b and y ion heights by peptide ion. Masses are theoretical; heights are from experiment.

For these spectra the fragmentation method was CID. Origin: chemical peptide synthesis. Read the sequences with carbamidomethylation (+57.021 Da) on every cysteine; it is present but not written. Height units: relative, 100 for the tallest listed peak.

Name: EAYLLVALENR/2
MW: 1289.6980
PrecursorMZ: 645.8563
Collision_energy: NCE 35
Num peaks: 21
201.087 1 b2+
289.162 18 y2+
364.150 6 b3+
418.204 56 y3+
464.285 2 y8++
477.234 12 b4+
531.289 59 y4+
545.816 12 y9++
581.335 16 y10++
590.318 45 b5+
602.326 100 y5+
689.387 44 b6+
701.394 88 y6+
760.424 44 b7+
814.478 38 y7+
873.508 38 b8+
927.562 16 y8+
1002.551 20 b9+
1090.625 4 y9+
1116.594 2 b10+
1161.663 1 y10+

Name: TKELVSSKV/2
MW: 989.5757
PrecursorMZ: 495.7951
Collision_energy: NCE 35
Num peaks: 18
230.150 20 b2+
246.181 4 y2+
329.692 2 b6++
333.213 7 y3+
359.193 15 b3+
373.208 4 b7++
381.224 7 y7++
420.245 37 y4+
437.256 37 b8++
445.271 22 y8++
472.277 61 b4+
519.314 26 y5+
571.345 100 b5+
632.398 28 y6+
658.377 13 b6+
745.409 13 b7+
761.440 65 y7+
873.504 9 b8+

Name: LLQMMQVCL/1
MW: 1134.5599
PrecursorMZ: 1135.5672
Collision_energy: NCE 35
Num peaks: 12
355.234 1 b3+
391.201 5 y3+
486.274 3 b4+
519.260 8 y4+
617.315 13 b5+
650.300 8 y5+
745.374 26 b6+
781.341 5 y6+
844.442 100 b7+
909.399 6 y7+
1004.473 55 b8+
1022.483 3 y8+

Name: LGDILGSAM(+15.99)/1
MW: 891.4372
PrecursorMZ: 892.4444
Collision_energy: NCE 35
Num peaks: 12
286.140 6 b3+
324.122 2 y3+
381.144 27 y4+
399.224 11 b4+
494.228 55 y5+
512.308 24 b5+
569.329 19 b6+
607.312 12 y6+
656.361 36 b7+
722.339 6 y7+
727.398 100 b8+
779.360 2 y8+

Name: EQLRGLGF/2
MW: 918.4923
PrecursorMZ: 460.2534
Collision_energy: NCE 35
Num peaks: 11
166.086 36 y1+
223.108 100 y2+
258.108 3 b2+
336.192 3 y3+
377.714 3 b7++
393.213 10 y4+
527.294 3 b4+
549.314 20 y5+
662.398 14 y6+
697.399 9 b6+
754.421 6 b7+